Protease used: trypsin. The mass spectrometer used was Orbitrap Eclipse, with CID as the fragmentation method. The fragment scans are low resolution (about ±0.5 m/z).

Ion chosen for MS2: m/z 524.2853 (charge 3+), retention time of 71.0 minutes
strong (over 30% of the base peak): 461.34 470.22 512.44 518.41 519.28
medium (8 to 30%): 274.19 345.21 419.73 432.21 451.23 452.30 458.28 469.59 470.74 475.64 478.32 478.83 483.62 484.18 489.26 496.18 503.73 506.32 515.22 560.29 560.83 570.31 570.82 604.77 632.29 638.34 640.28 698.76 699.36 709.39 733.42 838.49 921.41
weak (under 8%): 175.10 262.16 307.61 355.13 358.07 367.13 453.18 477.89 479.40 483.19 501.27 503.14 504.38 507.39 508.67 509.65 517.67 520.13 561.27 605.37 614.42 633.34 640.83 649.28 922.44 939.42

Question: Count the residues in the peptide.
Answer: The peptide is 12 residues long.

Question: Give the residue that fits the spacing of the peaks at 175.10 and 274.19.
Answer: gap=99.09; residue=valine (V); residue mass=99.07

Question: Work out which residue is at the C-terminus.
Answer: Arginine [R].

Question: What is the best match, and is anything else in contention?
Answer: [+304.2071]-AFDAETLSSAVR
Estimated probability: 99%

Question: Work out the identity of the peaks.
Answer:
- y1, 175.10
- y2, 274.19
- y3, 345.21
- y7++, 367.13
- y4, 432.21
- b6-H2O++, 461.34
- b6++, 470.22
- y5-H2O, 501.27
- parent-H2O+++, 518.41
- b8++, 570.31
- b9-H2O++, 604.77
- y6, 632.29
- y6 13C, 633.34
- b3, 638.34
- b10-H2O++, 640.28
- b10++, 649.28
- b11++, 698.76
- b4, 709.39
- y7, 733.42
- b5, 838.49
- b6-H2O, 921.41
- b6-H2O 13C, 922.44
- b6, 939.42

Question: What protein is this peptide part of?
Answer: Chaperone protein HscA (KY5_6293c, A0A291QHW6), residues 197 to 208.